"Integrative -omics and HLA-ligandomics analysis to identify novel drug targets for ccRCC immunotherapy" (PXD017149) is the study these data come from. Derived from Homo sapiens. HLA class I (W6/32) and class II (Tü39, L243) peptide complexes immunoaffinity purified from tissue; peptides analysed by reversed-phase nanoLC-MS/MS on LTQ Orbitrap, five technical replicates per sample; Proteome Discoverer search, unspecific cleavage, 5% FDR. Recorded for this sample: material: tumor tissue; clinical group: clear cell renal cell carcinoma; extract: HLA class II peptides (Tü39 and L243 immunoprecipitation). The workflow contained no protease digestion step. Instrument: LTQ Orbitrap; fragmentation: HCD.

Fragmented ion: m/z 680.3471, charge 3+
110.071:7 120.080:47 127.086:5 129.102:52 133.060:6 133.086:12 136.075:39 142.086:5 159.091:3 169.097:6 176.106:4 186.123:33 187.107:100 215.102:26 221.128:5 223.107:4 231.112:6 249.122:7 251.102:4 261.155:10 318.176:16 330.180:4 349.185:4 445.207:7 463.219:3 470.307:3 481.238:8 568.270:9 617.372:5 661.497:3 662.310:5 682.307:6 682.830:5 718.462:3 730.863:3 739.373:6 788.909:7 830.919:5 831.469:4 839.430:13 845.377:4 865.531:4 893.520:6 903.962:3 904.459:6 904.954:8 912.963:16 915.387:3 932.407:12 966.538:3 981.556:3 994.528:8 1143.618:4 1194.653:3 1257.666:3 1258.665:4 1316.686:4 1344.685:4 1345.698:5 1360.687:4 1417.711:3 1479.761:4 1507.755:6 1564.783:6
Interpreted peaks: 187.107 is a2, 120.080 is imm. F, 136.075 is imm. Y, 186.123 is int. GK, 215.102 is b2, 318.176 is y3, 912.963 is y15++, 839.430 is y14++, 932.407 is y8, 261.155 is y2, 568.270 is y5, 481.238 is y4, 904.954 is y15-NH3++ M+1, 994.528 is b8, 788.909 is y13++, 445.207 is b4-H2O, 249.122 is int. FT, 682.307 is y6, 739.373 is y12++, 231.112 is int. FT-H2O, 904.459 is y15-NH3++, 133.060 is y1, 830.919 is y14-NH3++, 221.128 is int. FT-CO, 682.830 is y11++, 349.185 is int. YGK, 223.107 is int. SY-CO, 251.102 is int. SY, 845.377 is y7, 831.469 is b7, 470.307 is int. TVIR, 1194.653 is b10, 915.387 is y8-NH3, 730.863 is y12-NH3++, 463.219 is b4, 966.538 is a8, 903.962 is y15-H2O++
Best match: DVFTVIRYISYNSYGKN
Est. probability: 0.99
Formula: C94H139N23O28
Mass error: +1.7 ppm
Share of listed intensity explained: 72%
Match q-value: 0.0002
From protein: Glutamyl aminopeptidase (ENPEP, Q07075)
Taxon: Homo sapiens
Precursor neutral mass: 2038.019 Da
Order not shown by the fragments: D1-V2